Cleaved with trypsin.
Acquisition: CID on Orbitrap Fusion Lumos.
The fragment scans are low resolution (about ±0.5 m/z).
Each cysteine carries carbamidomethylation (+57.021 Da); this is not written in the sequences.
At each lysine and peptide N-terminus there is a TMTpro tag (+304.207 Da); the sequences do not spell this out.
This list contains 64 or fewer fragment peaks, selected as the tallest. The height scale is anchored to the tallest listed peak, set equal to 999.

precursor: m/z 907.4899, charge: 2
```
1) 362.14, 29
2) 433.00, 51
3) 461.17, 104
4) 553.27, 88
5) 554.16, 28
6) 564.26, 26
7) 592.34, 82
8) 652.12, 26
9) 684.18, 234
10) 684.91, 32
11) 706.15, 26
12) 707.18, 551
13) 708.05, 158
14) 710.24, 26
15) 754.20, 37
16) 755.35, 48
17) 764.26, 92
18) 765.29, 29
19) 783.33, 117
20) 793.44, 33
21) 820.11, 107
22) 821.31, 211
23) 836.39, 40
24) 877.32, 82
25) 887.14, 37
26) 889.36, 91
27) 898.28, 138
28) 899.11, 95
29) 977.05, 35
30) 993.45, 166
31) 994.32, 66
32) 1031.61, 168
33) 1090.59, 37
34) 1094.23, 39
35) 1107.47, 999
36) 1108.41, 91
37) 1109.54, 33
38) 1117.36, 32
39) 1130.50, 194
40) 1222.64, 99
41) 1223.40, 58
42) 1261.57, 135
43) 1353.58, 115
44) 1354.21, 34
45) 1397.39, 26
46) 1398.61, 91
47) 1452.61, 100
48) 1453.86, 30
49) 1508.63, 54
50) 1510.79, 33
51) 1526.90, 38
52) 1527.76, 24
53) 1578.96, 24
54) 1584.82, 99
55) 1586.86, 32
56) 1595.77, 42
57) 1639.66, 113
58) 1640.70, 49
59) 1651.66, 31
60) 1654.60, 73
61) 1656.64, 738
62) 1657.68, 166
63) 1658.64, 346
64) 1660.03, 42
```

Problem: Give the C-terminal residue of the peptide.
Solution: It is arginine (R).

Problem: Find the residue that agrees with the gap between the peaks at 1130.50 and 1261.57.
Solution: The gap amounts to 131.07; the matching residue is methionine (M) at residue mass 131.04.

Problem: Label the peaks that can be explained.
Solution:
553.27,y4
684.18,y5
783.33,y6
993.45,y8
1107.47,y9
1222.64,y10
1353.58,y11
1452.61,y12
362.14,b1
461.17,b2
592.34,b3
707.18,b4
821.31,b5
1031.61,b7
1130.50,b8
1261.57,b9
1398.61,b10
1639.66,b12
1090.59,y9-NH3
1508.63,b11-H2O
564.26,a3
793.44,a5
898.28,parent-H2O^2
708.05,b4 isotope
994.32,y8 isotope
1108.41,y9 isotope
1640.70,b12 isotope

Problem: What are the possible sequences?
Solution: GVMDNPLVMHQLR
Assignment confidence: almost certain, 99%

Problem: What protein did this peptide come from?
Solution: Myosin-6 (MYH6, P13533), residues 684 to 696 (shared; other genes: 1).

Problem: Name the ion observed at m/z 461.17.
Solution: m/z 461.17 is assigned as b2, that is, the first 2 residues (GV), charge 1+.

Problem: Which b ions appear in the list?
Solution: b1, b2, b3, b4, b5, b7, b8, b9, b10 and b12.

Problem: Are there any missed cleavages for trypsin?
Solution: None present.